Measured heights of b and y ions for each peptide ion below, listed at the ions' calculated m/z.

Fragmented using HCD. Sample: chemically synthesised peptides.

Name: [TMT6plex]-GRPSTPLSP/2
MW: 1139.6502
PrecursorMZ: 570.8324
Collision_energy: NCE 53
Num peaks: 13
116.071 100 y1
203.103 30 y2
287.192 11 b1
314.192 3 b4(2+)
316.187 1 y3
364.716 3 b5(2+)
413.239 5 y4
443.293 11 b2
469.785 1 b7(2+)
540.346 2 b3
627.378 3 b4
728.425 1 b5
825.478 1 b6

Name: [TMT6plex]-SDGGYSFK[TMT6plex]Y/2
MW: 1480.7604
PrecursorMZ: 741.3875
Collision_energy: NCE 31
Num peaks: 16
182.081 3 y1
317.202 21 b1
432.229 88 b2
489.251 7 b3
539.339 27 y2
546.272 16 b4
650.851 97 b8(2+)
686.407 23 y3
709.335 27 b5
773.440 32 y4
796.367 28 b6
936.503 12 y5
943.436 25 b7
993.524 15 y6
1050.546 100 y7
1165.573 26 y8

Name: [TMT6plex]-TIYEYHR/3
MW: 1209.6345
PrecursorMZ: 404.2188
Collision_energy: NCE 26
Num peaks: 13
156.593 9 y2(2+)
175.119 23 y1
238.124 27 y3(2+)
312.178 32 y2
331.218 27 b1
384.177 12 y5(2+)
444.302 100 b2
475.241 67 y3
604.284 46 y4
607.365 45 b3
736.408 26 b4
767.347 11 y5
899.471 2 b5

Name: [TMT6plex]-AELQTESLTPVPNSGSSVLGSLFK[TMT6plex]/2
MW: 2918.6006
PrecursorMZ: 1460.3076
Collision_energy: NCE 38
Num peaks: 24
301.207 38 b1
376.276 63 y1
430.250 100 b2
523.344 57 y2
543.334 67 b3
636.428 31 y3
671.393 72 b4
723.460 22 y4
772.440 29 b5
780.482 76 y5
893.566 54 y6
901.483 69 b6
988.515 78 b7
992.634 10 y7
1074.591 13 y19(2+)
1079.666 9 y8
1101.599 41 b8
1166.698 12 y9
1202.647 51 b9
1223.720 14 y10
1310.752 9 y11
1398.768 15 b11
1521.847 40 y13
1717.969 9 y15

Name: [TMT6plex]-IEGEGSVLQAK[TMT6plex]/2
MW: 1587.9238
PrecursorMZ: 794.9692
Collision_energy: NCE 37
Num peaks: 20
343.254 91 b1
376.276 100 y1
447.313 94 y2
472.297 86 b2
529.318 25 b3
575.371 82 y3
658.361 60 b4
688.456 74 y4
715.382 32 b5
787.524 20 y5
802.414 98 b6
874.556 16 y6
901.483 88 b7
931.577 46 y7
1014.567 67 b8
1060.620 10 y8
1117.641 46 y9
1142.625 53 b9
1213.663 24 b10
1246.684 51 y10

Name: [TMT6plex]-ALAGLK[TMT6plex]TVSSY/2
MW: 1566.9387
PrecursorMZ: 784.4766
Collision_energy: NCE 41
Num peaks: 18
182.081 7 y1
269.113 3 y2
301.207 100 b1
414.291 70 b2
485.328 48 b3
506.850 36 b6(2+)
542.350 71 b4
557.373 39 b7(2+)
606.908 18 b8(2+)
650.424 12 b9(2+)
655.434 44 b5
693.940 4 b10(2+)
913.519 18 y6
1012.692 3 b6
1083.625 14 y8
1113.740 3 b7
1154.662 13 y9
1267.746 9 y10

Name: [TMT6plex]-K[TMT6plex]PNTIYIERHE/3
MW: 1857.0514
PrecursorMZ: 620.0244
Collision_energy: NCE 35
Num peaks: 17
285.119 54 y2
294.218 100 b1(2+)
399.766 19 b3(2+)
441.220 24 y3
450.289 54 b4(2+)
506.831 76 b5(2+)
570.263 21 y4
587.428 50 b1
588.363 46 b6(2+)
644.905 28 b7(2+)
683.347 19 y5
709.426 29 b8(2+)
787.477 26 b9(2+)
846.410 62 y6
959.495 20 y7
1060.542 11 y8
1271.638 42 y10

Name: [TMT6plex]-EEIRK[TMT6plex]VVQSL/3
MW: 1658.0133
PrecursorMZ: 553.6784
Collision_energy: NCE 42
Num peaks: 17
132.102 33 y1
219.134 29 y2
347.193 6 y3
359.213 45 b1
379.224 12 b4(2+)
446.261 2 y4
488.255 100 b2
529.848 39 y7(2+)
557.853 6 b5(2+)
586.390 67 y8(2+)
601.339 20 b3
607.387 11 b6(2+)
650.911 18 y9(2+)
656.921 11 b7(2+)
720.951 5 b8(2+)
757.441 12 b4
902.587 5 y6

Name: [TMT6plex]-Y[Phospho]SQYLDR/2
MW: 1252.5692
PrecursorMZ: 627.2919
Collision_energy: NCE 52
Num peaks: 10
175.119 100 y1
290.146 10 y2
403.230 4 y3
473.200 33 b1
560.232 22 b2
566.293 4 y4
688.290 20 b3
694.352 2 y5
781.384 2 y6
851.354 1 b4

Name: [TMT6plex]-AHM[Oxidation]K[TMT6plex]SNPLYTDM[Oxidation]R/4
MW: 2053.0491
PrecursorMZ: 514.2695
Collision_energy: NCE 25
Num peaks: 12
322.154 29 y2
381.883 100 b6(3+)
414.234 57 b7(3+)
451.929 57 b8(3+)
456.218 29 y7(2+)
506.283 14 b9(3+)
538.229 29 y4
572.321 71 b6(2+)
578.308 14 b11(3+)
677.389 14 b8(2+)
701.292 100 y5
911.429 14 y7

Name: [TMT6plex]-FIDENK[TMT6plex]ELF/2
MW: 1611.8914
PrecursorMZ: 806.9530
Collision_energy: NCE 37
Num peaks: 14
166.086 4 y1
377.239 68 b1
490.323 28 b2
603.350 19 b6(2+)
605.350 98 b3
667.871 100 b7(2+)
724.414 50 b8(2+)
734.392 35 b4
765.471 24 y4
848.435 25 b5
879.514 26 y5
1008.556 55 y6
1123.583 37 y7
1236.667 38 y8

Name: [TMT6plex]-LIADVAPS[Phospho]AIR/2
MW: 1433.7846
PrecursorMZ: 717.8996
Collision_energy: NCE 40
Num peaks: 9
175.119 65 y1
288.203 4 y2
343.254 100 b1
456.338 32 b2
642.402 82 b4
741.471 35 b5
812.508 42 b6
1076.559 17 b8
1260.680 8 b10

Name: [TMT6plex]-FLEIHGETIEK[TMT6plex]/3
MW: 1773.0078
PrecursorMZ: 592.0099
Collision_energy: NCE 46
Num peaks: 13
376.276 19 y1
377.239 27 b1
435.258 6 b5(2+)
463.768 4 b6(2+)
490.323 30 b2
505.318 21 y2
528.290 2 b7(2+)
618.402 9 y3
619.365 100 b3
719.450 7 y4
732.449 30 b4
848.493 3 y5
905.514 7 y6